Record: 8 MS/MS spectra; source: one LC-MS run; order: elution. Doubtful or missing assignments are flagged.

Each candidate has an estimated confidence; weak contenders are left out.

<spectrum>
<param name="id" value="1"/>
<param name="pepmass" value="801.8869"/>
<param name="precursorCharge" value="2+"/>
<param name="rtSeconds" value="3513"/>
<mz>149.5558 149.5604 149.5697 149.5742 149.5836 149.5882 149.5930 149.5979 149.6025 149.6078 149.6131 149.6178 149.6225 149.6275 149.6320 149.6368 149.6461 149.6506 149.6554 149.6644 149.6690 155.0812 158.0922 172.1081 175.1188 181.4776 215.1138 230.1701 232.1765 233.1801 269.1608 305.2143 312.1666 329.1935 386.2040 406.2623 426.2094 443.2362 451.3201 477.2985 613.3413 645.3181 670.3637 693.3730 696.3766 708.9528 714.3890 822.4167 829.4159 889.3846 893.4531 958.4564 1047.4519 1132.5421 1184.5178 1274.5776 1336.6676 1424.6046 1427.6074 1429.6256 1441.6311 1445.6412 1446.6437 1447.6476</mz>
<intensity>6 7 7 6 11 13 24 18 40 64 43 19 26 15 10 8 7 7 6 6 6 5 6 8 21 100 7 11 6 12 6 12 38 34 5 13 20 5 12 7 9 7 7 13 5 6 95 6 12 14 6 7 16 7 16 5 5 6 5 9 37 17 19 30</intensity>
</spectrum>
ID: [TMTpro]-D[Dehydrated]NEEDTGLNPGR
ID confidence: probable, 85%
Runners-up: anything else, outside chance, 15%
Mass error: -0.9 ppm; Share of listed intensity explained: 32%
Labelled peaks:
y1-17	158.09
y1	175.12
y2-17	215.11
intact tag	305.21
y3-17	312.17
y3	329.19
int. TGLN	386.20
y4-17	426.21
y4	443.24
y6	613.34
b3	645.32
y7-18	696.38
y7	714.39
y8	829.42
b5	889.38
y9	958.46
b7	1047.45
y11-17	1184.52
b9	1274.58

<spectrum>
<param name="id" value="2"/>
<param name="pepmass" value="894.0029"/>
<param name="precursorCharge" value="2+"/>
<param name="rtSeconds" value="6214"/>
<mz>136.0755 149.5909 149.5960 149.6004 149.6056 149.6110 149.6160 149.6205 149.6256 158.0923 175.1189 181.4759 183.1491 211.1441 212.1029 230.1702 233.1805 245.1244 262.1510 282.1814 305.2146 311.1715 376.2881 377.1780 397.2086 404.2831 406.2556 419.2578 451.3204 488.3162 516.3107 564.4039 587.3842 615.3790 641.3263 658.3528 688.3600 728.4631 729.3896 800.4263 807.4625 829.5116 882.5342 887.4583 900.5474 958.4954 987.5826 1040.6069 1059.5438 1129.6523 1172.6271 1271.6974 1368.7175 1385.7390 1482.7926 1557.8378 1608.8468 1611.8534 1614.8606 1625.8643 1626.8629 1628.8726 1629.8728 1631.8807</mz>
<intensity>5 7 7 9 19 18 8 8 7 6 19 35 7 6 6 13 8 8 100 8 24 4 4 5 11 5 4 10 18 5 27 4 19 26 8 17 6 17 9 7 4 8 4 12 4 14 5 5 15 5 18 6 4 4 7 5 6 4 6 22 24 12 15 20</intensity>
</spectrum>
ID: [TMTpro]-PNVLTASAAPLADSR
ID confidence: secure, 99%
Mass error: +0.2 ppm; Share of listed intensity explained: 57%
Labelled peaks:
y1-17	158.09
y1	175.12
int. PL-28	183.15
int. PL	211.14
y2-17	245.12
y2	262.15
int. APL	282.18
intact tag	305.21
y3	377.18
int. PLAD	397.21
a2	488.32
b2	516.31
a3	587.38
b3	615.38
y6-17	641.33
y6	658.35
b4	728.46
y7	729.39
y8	800.43
b5	829.51
b6-18	882.53
y9	887.46
b6	900.55
y10	958.50
b7	987.58
b8-18	1040.61
y11	1059.54
b9	1129.65
y12	1172.63
y13	1271.70
y14-17	1368.72
y14	1385.74

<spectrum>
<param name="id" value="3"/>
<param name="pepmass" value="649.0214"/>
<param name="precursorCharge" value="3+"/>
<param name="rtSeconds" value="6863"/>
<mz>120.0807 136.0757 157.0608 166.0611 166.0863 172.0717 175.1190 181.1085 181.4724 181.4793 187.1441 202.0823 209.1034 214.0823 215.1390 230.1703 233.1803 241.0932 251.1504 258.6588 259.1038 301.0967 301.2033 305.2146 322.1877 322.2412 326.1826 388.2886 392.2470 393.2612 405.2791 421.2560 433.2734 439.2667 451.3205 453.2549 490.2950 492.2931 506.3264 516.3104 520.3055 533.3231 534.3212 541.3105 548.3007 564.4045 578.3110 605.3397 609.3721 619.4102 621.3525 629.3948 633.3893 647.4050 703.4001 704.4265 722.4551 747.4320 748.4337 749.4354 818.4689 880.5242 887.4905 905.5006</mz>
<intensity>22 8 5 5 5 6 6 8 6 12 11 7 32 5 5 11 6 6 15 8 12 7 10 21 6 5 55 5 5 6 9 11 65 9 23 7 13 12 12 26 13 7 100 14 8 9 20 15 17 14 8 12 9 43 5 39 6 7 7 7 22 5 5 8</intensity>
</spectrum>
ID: [TMTpro]-QTIGNSC[Carbamidomethyl]GTIGLIHAV
ID confidence: secure, 99%
Mass error: +0.0 ppm; Share of listed intensity explained: 65%
Labelled peaks:
int. GN	172.07
int. HA-28	181.11
int. TI-28	187.14
int. NS	202.08
int. HA	209.10
int. TI	215.14
int. GNS-18	241.09
int. IH	251.15
int. GNS	259.10
intact tag	305.21
int. IHA	322.19
y3	326.18
a1	405.28
y4-18	421.26
b1	433.27
y4	439.27
a2	506.33
b2-18	516.31
b2	534.32
y6	609.37
a3	619.41
b3-18	629.39
b3	647.41
b4	704.43
y7	722.46
b5	818.47
y9	880.52
b6-18	887.49
b6	905.50

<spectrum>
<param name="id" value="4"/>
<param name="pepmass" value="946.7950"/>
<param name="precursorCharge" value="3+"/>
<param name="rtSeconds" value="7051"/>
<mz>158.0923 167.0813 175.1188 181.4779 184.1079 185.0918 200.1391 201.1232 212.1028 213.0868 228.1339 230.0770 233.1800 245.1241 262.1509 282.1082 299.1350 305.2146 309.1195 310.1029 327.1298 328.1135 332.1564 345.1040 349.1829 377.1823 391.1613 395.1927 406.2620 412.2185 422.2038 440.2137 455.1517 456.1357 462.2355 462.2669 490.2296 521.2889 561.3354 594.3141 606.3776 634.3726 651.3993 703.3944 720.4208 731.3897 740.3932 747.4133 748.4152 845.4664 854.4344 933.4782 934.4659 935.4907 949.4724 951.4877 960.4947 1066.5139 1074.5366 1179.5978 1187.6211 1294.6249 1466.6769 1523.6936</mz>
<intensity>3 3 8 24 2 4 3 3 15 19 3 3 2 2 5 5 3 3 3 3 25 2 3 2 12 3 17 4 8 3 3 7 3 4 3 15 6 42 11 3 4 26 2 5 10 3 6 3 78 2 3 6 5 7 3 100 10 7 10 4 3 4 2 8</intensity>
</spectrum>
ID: none found

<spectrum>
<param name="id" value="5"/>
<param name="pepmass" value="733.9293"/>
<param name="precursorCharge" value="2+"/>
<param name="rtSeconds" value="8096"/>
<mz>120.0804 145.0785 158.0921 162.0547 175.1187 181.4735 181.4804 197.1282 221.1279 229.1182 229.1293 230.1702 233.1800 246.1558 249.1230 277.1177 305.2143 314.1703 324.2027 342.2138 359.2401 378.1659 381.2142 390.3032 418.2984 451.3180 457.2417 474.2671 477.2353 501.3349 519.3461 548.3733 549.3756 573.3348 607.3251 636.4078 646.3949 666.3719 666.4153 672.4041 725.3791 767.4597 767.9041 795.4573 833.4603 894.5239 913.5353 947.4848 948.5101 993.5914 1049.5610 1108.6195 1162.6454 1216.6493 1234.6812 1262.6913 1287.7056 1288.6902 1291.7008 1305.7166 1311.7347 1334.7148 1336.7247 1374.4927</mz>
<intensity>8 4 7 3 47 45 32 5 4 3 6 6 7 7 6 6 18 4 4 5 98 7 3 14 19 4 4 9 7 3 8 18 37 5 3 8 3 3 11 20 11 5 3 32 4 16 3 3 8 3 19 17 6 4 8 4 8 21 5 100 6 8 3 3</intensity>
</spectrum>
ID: [TMTpro]-LTFEVVN[Deamidated]LAR
ID confidence: secure, 99%
Mass error: -1.7 ppm; Share of listed intensity explained: 53%
Labelled peaks:
immonium F	120.08
y1-17	158.09
y1	175.12
int. TF-28	221.13
int. EV	229.12
y2-17	229.13
y2	246.16
int. TF	249.12
int. FE	277.12
intact tag	305.21
int. VVN[Deamidated]	314.17
y3-17	342.21
y3	359.24
int. TFE	378.17
a1	390.30
b1	418.30
y4-17	457.24
y4	474.27
int. TFEV	477.24
b2-18	501.33
b2	519.35
y5	573.33
b3	666.42
y6	672.40
a4	767.46
b4	795.46
b5	894.52
y8	948.51
b6	993.59
y9	1049.56
b7	1108.62

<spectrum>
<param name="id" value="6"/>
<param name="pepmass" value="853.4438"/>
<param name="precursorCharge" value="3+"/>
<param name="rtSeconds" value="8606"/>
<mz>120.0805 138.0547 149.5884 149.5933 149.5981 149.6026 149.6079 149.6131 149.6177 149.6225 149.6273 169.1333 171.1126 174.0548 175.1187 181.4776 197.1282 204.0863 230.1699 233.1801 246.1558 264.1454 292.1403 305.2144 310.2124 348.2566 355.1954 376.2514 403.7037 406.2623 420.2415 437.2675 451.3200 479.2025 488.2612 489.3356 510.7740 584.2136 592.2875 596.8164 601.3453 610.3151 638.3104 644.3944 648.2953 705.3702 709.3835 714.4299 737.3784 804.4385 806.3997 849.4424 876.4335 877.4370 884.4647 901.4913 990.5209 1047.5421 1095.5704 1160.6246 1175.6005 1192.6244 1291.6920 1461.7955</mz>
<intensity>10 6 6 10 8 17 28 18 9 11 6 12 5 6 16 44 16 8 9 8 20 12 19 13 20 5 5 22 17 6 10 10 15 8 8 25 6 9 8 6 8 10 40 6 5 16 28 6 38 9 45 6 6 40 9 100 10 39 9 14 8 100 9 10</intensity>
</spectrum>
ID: [TMTpro]-DW[Trp->Kynurenin]VC[Carbamidomethyl]ALGVVPDHPVLLSGC[Carbamidomethyl]R
ID confidence: uncertain, 40%
Runners-up: anything else, uncertain, 60%
Labelled peaks:
y1	175.12
intact tag	305.21
int. PVL	310.21
b1	420.24
y4	479.20
y9-18^2	510.77
y5	592.29
b2	610.32
y6	705.37
b3	709.38
y7	804.44
y8-17	884.46
y8	901.49

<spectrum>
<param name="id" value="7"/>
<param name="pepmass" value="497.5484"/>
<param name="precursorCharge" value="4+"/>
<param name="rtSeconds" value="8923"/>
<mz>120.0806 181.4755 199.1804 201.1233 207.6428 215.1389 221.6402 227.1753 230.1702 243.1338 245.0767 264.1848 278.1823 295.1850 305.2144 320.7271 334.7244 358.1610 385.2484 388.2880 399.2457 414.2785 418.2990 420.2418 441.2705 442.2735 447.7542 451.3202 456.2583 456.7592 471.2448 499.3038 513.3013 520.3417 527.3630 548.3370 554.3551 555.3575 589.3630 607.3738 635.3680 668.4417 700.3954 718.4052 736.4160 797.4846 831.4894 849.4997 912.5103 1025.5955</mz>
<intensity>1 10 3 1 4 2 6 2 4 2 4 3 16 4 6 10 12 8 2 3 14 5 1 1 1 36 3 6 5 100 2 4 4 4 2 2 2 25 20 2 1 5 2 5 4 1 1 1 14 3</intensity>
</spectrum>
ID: [TMTpro]-HLIEDLIIESS[Dehydrated]K[TMTpro]
ID confidence: favoured, 80%
Runners-up: [TMTpro]-HLIEDLIIES[Dehydrated]SK[TMTpro], outside chance, 5%
Too few site-determining ions to place the modification firmly.
Labelled peaks for the leading candidate:
int. LI-28	199.18
int. IE-28	215.14
b1^2	221.64
int. LI	227.18
int. IE	243.13
int. ED	245.08
b2^2	278.18
y3-18^2	295.19
intact tag	305.21
b3^2	334.72
int. IED	358.16
b4^2	399.25
a1	414.28
b1	442.27
b5-18^2	447.75
y1	451.32
b5^2	456.76
int. LIED	471.24
b6^2	513.30
y2	520.34
a2	527.36
b2	555.36
y3-18	589.36
y3	607.37
b3	668.44
y4-18	718.41
y4	736.42
b4	797.48
y5-18	831.49
y5	849.50
b5	912.51
b6	1025.60

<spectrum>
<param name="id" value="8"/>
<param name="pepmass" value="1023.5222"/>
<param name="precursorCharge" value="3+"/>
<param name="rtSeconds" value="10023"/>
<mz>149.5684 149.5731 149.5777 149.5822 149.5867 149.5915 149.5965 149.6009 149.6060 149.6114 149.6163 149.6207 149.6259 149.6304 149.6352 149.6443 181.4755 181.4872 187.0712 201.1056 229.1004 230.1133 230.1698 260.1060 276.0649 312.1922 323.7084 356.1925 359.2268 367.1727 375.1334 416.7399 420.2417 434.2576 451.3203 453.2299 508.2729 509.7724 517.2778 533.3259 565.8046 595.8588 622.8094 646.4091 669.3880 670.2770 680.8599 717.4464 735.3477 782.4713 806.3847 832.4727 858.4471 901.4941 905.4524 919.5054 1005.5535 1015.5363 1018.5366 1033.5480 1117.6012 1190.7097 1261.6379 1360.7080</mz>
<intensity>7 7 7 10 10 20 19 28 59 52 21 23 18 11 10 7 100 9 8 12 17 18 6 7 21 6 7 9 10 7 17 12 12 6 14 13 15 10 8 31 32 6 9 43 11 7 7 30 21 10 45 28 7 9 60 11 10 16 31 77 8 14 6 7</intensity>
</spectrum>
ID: [TMTpro]-DLIADSNPMVVANAVAALSEISESHPN
ID confidence: probable, 90%
Mass error: -0.3 ppm; Share of listed intensity explained: 27%
Labelled peaks:
y2	230.11
int. VANA	356.19
y3	367.17
b1	420.24
b2	533.33
b3	646.41
y6	670.28
b4	717.45
b5	832.47
b6-18	901.49
b6	919.51
a7	1005.55
b7-18	1015.54
b7	1033.55
b9	1261.64
b10	1360.71

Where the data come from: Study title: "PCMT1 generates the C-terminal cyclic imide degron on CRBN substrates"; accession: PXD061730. The study's record names Homo sapiens and Mus musculus. Proteins were proteolysed with trypsin. Instrument: Orbitrap Eclipse; fragmentation: HCD.